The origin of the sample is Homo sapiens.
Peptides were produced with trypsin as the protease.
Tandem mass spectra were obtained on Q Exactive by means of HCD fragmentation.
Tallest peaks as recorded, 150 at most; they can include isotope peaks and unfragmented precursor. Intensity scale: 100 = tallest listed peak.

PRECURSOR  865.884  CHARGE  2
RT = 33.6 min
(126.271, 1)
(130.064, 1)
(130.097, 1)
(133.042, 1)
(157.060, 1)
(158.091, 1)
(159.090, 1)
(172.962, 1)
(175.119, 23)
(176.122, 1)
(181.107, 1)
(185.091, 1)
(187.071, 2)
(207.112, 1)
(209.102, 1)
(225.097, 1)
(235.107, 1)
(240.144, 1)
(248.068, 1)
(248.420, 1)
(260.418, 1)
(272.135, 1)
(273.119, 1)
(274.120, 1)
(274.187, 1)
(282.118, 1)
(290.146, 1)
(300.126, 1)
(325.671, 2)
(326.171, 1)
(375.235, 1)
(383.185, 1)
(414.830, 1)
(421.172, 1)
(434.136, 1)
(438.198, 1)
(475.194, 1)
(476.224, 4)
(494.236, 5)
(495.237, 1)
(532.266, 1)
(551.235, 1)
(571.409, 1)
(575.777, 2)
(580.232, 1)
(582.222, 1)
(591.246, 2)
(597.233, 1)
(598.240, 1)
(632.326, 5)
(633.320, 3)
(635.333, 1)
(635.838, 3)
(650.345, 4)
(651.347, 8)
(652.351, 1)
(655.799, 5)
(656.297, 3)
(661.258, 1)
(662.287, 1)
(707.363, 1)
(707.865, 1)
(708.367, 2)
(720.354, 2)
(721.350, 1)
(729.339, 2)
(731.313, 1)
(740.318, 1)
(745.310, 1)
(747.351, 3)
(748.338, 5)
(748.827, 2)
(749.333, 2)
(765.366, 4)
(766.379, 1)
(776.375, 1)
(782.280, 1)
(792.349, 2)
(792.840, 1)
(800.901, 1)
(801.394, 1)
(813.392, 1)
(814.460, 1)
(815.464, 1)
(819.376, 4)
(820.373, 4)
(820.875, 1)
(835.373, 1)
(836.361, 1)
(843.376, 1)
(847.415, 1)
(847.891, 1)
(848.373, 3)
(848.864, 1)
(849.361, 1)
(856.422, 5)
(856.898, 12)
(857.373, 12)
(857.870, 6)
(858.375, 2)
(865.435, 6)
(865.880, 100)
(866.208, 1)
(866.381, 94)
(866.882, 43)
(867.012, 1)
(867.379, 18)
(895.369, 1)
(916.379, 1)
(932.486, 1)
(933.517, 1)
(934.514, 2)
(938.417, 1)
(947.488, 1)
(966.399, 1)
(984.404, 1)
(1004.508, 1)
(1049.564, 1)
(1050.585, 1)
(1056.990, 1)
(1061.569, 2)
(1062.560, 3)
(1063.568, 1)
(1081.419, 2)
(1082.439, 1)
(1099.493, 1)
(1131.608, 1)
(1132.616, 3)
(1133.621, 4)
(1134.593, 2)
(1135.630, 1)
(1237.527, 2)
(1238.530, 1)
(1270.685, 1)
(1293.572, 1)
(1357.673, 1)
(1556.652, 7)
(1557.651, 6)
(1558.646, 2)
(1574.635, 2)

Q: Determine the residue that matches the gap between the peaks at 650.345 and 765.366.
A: Difference 115.021, in line with aspartate (D) (residue mass 115.027).

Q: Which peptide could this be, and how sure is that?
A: FSGEC[Carbamidomethyl]SNLADRGFDR
Certainty: 99%

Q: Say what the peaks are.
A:
- imm. C(cam), 133.042
- y1-NH3, 158.091
- y1, 175.119
- y1 M+1, 176.122
- internal-GE, 187.071
- a2, 207.112
- b2, 235.107
- internal-C[Carbamidomethyl]S, 248.068
- y2-H2O, 272.135
- y2-NH3, 273.119
- b3-H2O, 274.120
- y2, 290.146
- b4, 421.172
- internal-SGEC[Carbamidomethyl], 434.136
- internal-C[Carbamidomethyl]SNL, 475.194
- y4-H2O, 476.224
- y4, 494.236
- y4 M+1, 495.237
- y9++, 532.266
- y10++, 575.777
- y5-H2O, 632.326
- y5-NH3, 633.320
- y5, 650.345
- y11++, 655.799
- y11++ M+1, 656.297
- y13-NH3++, 740.318
- y6-H2O, 747.351
- y6-NH3, 748.338
- y13++, 748.827
- y13++ M+1, 749.333
- y6, 765.366
- b7, 782.280
- y14++, 792.349
- y7-NH3, 819.376
- y7-NH3 M+1, 820.373
- p-NH3++, 857.373
- p-NH3++ M+1, 857.870
- p-NH3++ M+2, 858.375
- p++, 865.880
- p++ M+1, 866.381
- p++ M+2, 866.882
- p++ M+3, 867.379
- b8, 895.369
- b9, 966.399
- b10, 1081.419
- b11, 1237.527
- b11 M+1, 1238.530
- y11-NH3, 1293.572
- b14, 1556.652
- b14 M+1, 1557.651
- b14 M+2, 1558.646

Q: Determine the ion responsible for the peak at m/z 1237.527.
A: That peak, m/z 1237.527, is b11: the first 11 residues (FSGECSNLADR), charge 1+.

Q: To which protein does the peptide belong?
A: Beta-crystallin B1 (CRYBB1, P53674), residues 76 to 90.